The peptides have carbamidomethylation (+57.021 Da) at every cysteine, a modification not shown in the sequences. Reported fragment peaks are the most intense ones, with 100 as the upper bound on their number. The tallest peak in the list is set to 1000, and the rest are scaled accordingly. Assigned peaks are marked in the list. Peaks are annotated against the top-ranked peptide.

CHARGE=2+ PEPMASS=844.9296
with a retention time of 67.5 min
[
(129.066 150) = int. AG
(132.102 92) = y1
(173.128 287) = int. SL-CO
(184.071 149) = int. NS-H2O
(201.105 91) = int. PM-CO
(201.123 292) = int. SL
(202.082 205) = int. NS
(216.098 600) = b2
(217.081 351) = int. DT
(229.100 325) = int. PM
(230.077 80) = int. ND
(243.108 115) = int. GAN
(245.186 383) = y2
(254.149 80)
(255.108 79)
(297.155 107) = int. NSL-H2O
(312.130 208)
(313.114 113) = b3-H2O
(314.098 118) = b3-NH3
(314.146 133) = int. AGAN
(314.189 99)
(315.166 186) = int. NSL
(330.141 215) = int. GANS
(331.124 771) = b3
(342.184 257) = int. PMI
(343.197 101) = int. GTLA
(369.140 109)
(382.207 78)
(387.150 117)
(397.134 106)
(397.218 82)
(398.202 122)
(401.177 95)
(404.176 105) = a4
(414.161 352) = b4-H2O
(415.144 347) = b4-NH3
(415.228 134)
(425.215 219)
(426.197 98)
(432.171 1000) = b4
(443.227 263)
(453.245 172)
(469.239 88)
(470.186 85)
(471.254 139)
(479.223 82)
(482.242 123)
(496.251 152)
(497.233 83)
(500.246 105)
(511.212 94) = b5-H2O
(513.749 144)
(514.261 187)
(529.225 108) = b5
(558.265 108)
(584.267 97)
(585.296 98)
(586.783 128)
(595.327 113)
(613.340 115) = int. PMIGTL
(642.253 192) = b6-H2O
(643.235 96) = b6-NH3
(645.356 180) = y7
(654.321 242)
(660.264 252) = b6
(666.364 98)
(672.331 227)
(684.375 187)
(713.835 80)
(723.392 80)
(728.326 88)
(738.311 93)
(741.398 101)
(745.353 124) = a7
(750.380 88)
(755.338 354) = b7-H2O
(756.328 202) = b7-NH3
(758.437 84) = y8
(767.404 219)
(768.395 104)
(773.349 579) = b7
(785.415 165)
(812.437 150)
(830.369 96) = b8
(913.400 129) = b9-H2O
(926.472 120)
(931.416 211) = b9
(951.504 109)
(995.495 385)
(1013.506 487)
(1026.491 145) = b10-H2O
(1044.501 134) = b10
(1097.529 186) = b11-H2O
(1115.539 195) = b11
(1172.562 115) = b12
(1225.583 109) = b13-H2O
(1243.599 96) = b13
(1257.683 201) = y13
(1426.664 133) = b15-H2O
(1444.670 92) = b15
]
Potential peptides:
1) TNDTPMIGTLAGANSLL | 99%
Elemental formula: C71H121N19O26S; Monoisotopic mass: 1687.8451 Da; Intensity explained: 62%; Organism: Glycine max; Specificity: one end was not made by the enzyme

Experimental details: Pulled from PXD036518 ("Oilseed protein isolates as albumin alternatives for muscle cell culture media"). Alkaline extraction (pH 12.5), acid precipitation (pH 4.5), resolubilization at pH 7.2, 3 kDa ultrafiltration; DTT/IAA, S-trap trypsin digestion; nanoLC C18 100-min gradient, Orbitrap Exploris 480 DDA. The proteins had been digested by trypsin. Instrument: Orbitrap Exploris 480 (fragmentation by HCD).